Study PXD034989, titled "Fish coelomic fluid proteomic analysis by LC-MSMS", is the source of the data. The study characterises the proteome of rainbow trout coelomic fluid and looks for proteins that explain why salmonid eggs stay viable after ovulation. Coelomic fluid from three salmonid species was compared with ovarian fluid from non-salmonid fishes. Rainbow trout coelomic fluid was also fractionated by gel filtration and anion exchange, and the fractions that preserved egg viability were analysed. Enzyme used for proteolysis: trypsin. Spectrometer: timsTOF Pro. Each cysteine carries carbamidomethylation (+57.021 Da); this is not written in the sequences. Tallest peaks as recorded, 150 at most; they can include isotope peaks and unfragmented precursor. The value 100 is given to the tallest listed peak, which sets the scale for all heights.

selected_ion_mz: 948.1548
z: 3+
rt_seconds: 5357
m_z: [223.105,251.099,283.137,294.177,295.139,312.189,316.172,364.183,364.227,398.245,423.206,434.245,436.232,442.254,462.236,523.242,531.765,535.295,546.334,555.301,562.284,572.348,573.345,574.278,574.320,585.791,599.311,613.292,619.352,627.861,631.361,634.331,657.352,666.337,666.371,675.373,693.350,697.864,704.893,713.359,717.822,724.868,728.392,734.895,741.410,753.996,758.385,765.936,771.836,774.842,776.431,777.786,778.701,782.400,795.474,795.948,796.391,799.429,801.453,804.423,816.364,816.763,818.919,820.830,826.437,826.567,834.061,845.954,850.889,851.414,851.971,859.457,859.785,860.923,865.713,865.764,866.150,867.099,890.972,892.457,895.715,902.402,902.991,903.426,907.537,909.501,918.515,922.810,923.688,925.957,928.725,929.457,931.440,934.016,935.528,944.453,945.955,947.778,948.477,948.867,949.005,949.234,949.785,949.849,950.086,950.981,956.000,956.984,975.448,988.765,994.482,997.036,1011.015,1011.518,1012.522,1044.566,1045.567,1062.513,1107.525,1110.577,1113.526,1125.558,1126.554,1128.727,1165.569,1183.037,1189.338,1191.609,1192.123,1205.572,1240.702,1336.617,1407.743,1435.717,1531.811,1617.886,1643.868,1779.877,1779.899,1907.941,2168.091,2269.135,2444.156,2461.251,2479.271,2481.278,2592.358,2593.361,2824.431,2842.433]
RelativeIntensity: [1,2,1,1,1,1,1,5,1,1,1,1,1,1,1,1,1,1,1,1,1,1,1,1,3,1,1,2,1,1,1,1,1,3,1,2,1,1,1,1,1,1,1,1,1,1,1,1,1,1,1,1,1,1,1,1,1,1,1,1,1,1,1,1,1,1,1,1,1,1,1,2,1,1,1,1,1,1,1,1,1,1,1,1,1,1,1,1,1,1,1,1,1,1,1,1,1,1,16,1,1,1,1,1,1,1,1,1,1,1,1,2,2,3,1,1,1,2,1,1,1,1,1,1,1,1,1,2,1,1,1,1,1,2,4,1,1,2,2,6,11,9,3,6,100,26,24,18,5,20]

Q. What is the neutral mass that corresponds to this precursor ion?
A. It is 2841.443 Da, since (m/z − 1.00728) × 3 gives that value.

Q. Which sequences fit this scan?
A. SYLPLTFIQTDKPIYNPGQMVNFR (0.99)

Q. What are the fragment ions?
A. {"436.232": "y3", "535.295": "y4", "666.337": "y5", "851.414": "y7", "1062.513": "y9", "531.765": "y9 2+", "613.292": "y10 2+", "1435.717": "y12", "782.400": "y13 2+", "1779.877": "y15", "1907.941": "y16", "1011.015": "y17 2+", "2168.091": "y18", "2269.135": "y19", "1191.609": "y20 2+", "2479.271": "y21", "2592.358": "y22", "251.099": "b2", "364.183": "b3", "574.320": "b5", "675.373": "b6", "935.528": "b8", "1407.743": "b12", "1617.886": "b14", "890.972": "b15 2+", "931.440": "y8-NH3", "523.242": "y9-NH3 2+", "945.955": "y16-NH3 2+", "1126.554": "y19-NH3 2+", "2461.251": "y21-H2O", "657.352": "b6-H2O", "804.423": "b7-H2O", "223.105": "a2", "2842.433": "parent", "283.137": "internal PGQ", "312.189": "internal PLT", "1011.518": "y17 2+ iso1", "2593.361": "y22 iso1"}

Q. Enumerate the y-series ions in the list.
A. y3, y4, y5, y7, y9, y10, y12, y13, y15, y16, y17, y18, y19, y20, y21 and y22.

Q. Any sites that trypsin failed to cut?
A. No missed cleavages.

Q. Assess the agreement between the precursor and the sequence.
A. -3.4 ppm, based on a calculated m/z of 948.1581.

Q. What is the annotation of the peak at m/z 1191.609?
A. For m/z 1191.609, the assignment is y20 2+: the last 20 residues (LTFIQTDKPIYNPGQMVNFR), charge 2+.